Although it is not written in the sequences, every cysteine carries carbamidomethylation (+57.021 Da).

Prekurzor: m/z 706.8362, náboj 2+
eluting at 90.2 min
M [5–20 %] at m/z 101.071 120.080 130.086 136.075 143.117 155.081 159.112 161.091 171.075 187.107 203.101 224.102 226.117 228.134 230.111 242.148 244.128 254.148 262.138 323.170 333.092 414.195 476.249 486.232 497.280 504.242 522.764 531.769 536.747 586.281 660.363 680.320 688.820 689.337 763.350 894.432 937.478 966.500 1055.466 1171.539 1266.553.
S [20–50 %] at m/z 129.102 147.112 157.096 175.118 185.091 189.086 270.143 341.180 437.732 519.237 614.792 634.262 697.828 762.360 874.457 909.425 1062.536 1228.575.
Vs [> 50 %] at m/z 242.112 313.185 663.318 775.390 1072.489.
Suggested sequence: SPGVYFKDEQDK
How sure: very strong, 99%
Competing matches: none close
Elemental formula: C63H93N15O22
Precursor error: -2.9 ppm
Explained intensity: 64%
Backbone bonds with an ion: 10 of 11
Neutral mass: 1411.658 Da
Residues whose order the peaks leave open: E9-Q10
Labelled peaks:
101.071	immonium Q
120.080	immonium F
129.102	y1-H2O
130.086	y1-NH3
136.075	immonium Y
147.112	y1
155.081	int(PG)
157.096	a2
185.091	b2
224.102	b3-H2O
242.112	b3
244.128	y2-H2O
254.148	int(PGV)
262.138	y2
313.185	a4
323.170	b4-H2O
341.180	b4
476.249	a5
486.232	b5-H2O
504.242	b5
519.237	y4
536.747	y8(2+)
586.281	y9(2+)
614.792	y10(2+)
634.262	y5
663.318	y11(2+)
697.828	prec-H2O(2+)
762.360	y6
894.432	b8
909.425	y7
1055.466	y8-NH3
1072.489	y8
1228.575	y10
1266.553	b11

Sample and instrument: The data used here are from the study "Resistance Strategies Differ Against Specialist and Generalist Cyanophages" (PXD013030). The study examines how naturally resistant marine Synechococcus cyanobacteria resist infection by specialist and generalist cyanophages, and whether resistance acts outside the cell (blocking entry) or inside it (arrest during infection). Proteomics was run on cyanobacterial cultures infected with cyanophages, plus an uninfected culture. Sample conditions: organism: Synechococcus; treatment: cyanophage infection. Proteins were cut into peptides with trypsin. These are HCD spectra acquired on Q Exactive.